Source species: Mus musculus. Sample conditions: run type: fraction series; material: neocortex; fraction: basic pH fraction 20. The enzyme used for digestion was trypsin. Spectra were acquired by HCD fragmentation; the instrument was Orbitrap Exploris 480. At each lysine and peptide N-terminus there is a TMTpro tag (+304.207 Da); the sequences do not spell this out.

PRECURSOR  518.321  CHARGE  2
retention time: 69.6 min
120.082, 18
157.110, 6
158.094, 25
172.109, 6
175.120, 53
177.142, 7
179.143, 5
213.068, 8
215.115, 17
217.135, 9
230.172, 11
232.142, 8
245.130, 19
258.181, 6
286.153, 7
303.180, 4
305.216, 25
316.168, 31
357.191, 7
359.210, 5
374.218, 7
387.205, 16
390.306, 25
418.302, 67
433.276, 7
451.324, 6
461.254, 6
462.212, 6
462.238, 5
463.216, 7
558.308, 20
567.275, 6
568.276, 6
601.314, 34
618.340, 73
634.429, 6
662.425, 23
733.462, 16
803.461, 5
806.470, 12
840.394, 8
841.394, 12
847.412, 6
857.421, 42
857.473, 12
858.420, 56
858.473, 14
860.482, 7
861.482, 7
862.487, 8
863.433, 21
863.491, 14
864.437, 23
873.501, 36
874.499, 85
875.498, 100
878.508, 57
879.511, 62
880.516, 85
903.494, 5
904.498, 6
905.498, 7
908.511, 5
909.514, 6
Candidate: LPFAAGR
Confidence: 0.99
PTMs: only the fixed ones | Chemical formula: C42[13C]7H79N11[15N]2O11 | Calculated monoisotopic mass: 1034.6198 Da | Share of listed intensity explained: 36%
Matched peaks: 175.120 is y1, 232.142 is y2, 303.180 is y3, 374.218 is y4, 618.340 is y6, 418.302 is b1, 662.425 is b3, 733.462 is b4, 157.110 is y1-H2O, 158.094 is y1-NH3, 215.115 is y2-NH3, 286.153 is y3-NH3, 357.191 is y4-NH3, 601.314 is y6-NH3, 390.306 is a1, 634.429 is a3, 316.168 is int PFA, 387.205 is int PFAA, 120.082 is F immonium, 305.216 is intact tag